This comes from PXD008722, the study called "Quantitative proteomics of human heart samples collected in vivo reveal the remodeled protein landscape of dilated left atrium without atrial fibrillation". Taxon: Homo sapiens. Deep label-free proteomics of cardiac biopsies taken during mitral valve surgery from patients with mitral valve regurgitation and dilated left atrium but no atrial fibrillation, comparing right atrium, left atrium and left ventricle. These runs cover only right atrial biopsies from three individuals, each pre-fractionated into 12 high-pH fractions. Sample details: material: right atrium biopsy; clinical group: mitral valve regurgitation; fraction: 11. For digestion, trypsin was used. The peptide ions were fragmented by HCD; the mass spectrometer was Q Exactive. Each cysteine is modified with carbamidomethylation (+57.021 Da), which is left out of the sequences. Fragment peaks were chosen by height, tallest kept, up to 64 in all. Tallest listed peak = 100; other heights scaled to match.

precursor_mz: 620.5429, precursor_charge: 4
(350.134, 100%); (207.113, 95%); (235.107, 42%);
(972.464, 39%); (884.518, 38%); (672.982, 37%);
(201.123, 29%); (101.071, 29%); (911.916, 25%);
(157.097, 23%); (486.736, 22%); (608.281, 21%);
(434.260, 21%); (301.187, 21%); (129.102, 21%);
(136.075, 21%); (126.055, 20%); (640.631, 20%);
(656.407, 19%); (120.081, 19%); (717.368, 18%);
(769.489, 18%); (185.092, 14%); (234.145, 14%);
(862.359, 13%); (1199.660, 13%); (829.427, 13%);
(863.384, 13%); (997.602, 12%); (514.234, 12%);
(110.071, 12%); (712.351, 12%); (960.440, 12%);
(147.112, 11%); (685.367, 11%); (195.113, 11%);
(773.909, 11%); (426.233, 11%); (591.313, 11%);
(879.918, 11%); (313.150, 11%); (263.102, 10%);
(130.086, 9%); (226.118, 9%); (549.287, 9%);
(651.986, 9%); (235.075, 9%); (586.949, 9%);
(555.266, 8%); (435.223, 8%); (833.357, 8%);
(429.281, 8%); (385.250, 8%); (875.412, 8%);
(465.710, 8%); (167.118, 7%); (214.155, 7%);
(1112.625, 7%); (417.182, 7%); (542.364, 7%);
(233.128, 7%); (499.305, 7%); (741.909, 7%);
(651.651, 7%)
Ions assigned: [(147.11, "y1"), (234.15, "y2"), (434.26, "y4"), (549.29, "y5"), (712.35, "y6"), (875.41, "y7"), (972.46, "y8"), (486.74, "y8++"), (555.27, "y9++"), (863.38, "y14++"), (911.92, "y15++"), (608.28, "y15+++"), (960.44, "y16++"), (640.63, "y16+++"), (672.98, "y17+++"), (235.11, "b2"), (350.13, "b3"), (129.10, "y1-H2O"), (130.09, "y1-NH3"), (879.92, "y15-CH4SO++"), (207.11, "a2"), (167.12, "internal PP-CO"), (195.11, "internal PP"), (201.12, "internal SI"), (263.10, "internal FD"), (110.07, "Imm-H"), (120.08, "Imm-F"), (136.08, "Imm-Y")]
First choice: SFDIPPPPM[Oxidation]DEKHPYYN[Deamidated]SISK
Confidence in the match: 90%
Could also be: SFDIPPPP[Oxidation]MDEKHPYYN[Deamidated]SISK (5%)
These differ only in where the modification sits.
PTMs: oxidation on M9 and deamidation on N17; Formula: C113H163N25O36S; Precursor mass error: +0.5 ppm; Backbone bonds with an ion: 14 of 20; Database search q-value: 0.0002; Source protein: Phosphoglycerate mutase 2 (PGAM2, P15259); Location: 118-138; Organism: Homo sapiens; Neutral mass: 2478.142 Da